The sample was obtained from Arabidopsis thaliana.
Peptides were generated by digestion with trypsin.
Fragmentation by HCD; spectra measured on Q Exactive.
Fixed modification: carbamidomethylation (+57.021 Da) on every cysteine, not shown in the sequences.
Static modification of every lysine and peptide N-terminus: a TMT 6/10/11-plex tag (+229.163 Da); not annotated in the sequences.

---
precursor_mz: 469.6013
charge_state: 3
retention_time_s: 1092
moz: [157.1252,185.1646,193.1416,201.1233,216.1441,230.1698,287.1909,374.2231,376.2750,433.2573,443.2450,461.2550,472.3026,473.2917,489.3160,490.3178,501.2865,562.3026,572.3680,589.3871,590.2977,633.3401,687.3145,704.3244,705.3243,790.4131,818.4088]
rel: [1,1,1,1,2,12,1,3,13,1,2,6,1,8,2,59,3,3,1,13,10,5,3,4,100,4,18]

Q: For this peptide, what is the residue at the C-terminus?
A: Lysine, K.

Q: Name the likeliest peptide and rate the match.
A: GSSEDLVNK
Estimated confidence: 99%
Other possibilities: none close

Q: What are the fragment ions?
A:
230.1698	whole tag
287.1909	b1+
374.2231	b2+
376.2750	y1+
433.2573	a3+
443.2450	b3-H2O+
461.2550	b3+
473.2917	y2-NH3+
490.3178	y2+
562.3026	a4+
589.3871	y3+
590.2977	b4+
687.3145	b5-H2O+
705.3243	b5+
790.4131	a6+
818.4088	b6+

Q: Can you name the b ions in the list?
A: b1, b2, b3, b4, b5 and b6.

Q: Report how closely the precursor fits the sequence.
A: Computed m/z 469.6012, giving +0.2 ppm error.

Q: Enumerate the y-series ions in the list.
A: y1, y2 and y3.

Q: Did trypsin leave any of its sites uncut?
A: Count: 0.